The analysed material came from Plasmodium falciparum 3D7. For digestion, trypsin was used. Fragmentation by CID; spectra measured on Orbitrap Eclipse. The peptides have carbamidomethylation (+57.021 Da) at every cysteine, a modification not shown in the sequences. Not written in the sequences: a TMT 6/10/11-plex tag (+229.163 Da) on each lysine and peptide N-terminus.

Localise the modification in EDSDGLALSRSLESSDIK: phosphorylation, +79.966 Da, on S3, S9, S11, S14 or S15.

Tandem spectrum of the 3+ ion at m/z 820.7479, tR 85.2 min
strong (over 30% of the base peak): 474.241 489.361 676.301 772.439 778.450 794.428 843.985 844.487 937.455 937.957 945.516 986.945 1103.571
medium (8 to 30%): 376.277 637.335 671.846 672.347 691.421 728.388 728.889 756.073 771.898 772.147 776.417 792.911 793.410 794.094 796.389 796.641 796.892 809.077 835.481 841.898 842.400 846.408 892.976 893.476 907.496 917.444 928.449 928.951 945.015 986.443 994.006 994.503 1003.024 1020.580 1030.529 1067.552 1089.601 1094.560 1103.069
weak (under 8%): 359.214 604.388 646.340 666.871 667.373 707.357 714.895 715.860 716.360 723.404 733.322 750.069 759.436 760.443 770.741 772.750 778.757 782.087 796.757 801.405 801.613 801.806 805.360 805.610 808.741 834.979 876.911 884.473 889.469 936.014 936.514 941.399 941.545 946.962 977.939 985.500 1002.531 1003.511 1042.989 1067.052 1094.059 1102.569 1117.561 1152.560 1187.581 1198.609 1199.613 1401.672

It sits on S11: EDSDGLALSRS[Phospho]LESSDIK. b10++ at 637.335, y9++ at 672.347 and b9 at 1117.561: consistent with S11, not with S9. For y5 at 778.450, y6 at 907.496 and y7 at 1020.580, S11 gives a match and placement on S14 gives none. The ions y5 at 778.450, y6 at 907.496 and y7 at 1020.580 fit S11 and not S15.

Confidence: 0.99
What each peak is: b1 = 359.214, y1 = 376.277, b2 = 474.241, y2 = 489.361, y3 = 604.388, b10++ = 637.335, y10-H3PO4++ = 666.871, y10-H3PO4++ isotope = 667.373, b11-H3PO4++ = 671.846, y9++ = 672.347, b4 = 676.301, y4 = 691.421, y10++ = 715.860, y10++ isotope = 716.360, b12-H3PO4++ = 728.388, b12-H3PO4++ isotope = 728.889, b5 = 733.322, y5-H2O = 760.443, y5 = 778.450, b13-H3PO4++ = 792.911, b13-H3PO4++ isotope = 793.410, b13++ = 841.898, b13++ isotope = 842.400, y14-H3PO4++ = 843.985, y14-H3PO4++ isotope = 844.487, b6 = 846.408, y14++ = 892.976, y14++ isotope = 893.476, y6 = 907.496, b7 = 917.444, b16-H3PO4++ = 937.455, b16-H3PO4++ isotope = 937.957, y16-H3PO4++ = 945.015, y16-H3PO4++ isotope = 945.516, b16-NH3++ = 977.939, b16++ = 986.443, b16++ isotope = 986.945, y16++ = 994.006, y16++ isotope = 994.503, y17-H3PO4++ = 1002.531, y7 = 1020.580, b8 = 1030.529, b17++ = 1042.989, y8-H3PO4 = 1089.601, b9 = 1117.561, y8 = 1187.581